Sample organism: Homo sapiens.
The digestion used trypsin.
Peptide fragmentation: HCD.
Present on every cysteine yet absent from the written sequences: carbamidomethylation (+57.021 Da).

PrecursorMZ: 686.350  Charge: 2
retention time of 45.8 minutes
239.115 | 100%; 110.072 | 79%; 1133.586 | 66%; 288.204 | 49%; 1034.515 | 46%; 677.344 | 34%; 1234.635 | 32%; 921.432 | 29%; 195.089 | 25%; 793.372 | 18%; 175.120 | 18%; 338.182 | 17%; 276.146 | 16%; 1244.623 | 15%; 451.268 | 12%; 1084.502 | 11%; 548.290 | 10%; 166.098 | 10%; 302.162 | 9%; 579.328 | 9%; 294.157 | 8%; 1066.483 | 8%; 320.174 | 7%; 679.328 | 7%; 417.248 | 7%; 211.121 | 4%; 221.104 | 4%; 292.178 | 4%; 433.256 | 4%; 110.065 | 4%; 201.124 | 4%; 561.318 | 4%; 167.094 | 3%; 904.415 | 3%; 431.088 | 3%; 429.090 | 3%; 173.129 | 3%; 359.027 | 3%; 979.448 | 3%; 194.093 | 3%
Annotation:
y1 175.12
y2 288.20
y3 417.25
y4 548.29
y5 679.33
y6 793.37
y7 921.43
y8 1034.52
y9 1133.59
y10 1234.64
b2 239.12
b3 338.18
b4 451.27
b5 579.33
b9 1084.50
b2-H2O 221.10
b3-H2O 320.17
b4-H2O 433.26
b5-H2O 561.32
b9-H2O 1066.48
a2 211.12
precursor-H2O^2 677.34
TV-CO internal 173.13
TV internal 201.12
immonium H 110.07
Sequences that fit: {"HTVLQNMMQ[Deamidated]LR": "99%"}
PTMs: deamidation on Q9 | Elemental formula: C57H98N18O17S2 | Theoretical neutral mass: 1370.6799 Da | Matched intensity: 84% | Bonds covered: 10 of 10 | Organism: Homo sapiens | Measured neutral mass: 1370.685 Da | Order taken from the database: none